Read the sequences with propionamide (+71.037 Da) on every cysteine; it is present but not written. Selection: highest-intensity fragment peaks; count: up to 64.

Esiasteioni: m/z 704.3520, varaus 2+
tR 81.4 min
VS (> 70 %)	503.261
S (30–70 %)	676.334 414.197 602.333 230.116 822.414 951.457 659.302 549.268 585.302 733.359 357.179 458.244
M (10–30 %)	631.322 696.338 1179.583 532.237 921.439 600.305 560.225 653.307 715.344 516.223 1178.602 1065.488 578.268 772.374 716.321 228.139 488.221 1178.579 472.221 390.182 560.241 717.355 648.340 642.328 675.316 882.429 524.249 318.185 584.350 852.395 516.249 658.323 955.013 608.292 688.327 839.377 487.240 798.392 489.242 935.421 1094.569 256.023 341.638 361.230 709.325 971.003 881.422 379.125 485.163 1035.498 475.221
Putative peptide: NLEGYVGFANLPN
Probability correct: 0.99
PTMs: none
Elemental formula: C64H94N16O20
Monoisotopic mass: 1406.6830 Da
Precursor mass error: +4.6 ppm
Intensity explained: 34%
Bonds covered: 8 of 12
Protein match: Septin-7 (SEPTIN7, Q16181)
Position in protein: 26-38
Residues whose order the peaks leave open: N1-L2, Y5-V6, F8-A9, P12-N13
Interpreted peaks: 230.116 [y2]; 228.139 [b2]; 357.179 [b3]; 414.197 [b4]; 676.334 [b6]; 733.359 [b7]; 951.457 [b9]; 1065.488 [b10]; 1178.579 [b11]; 560.241 [b5-17]; 658.323 [b6-18]; 659.302 [b6-17]; 715.344 [b7-18]; 716.321 [b7-17]; 648.340 [a6]; 390.182 [internal-GFAN]; 1179.583 [b11 13C]

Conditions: Biological source: Homo sapiens. The protease here was trypsin. Run on timsTOF Pro.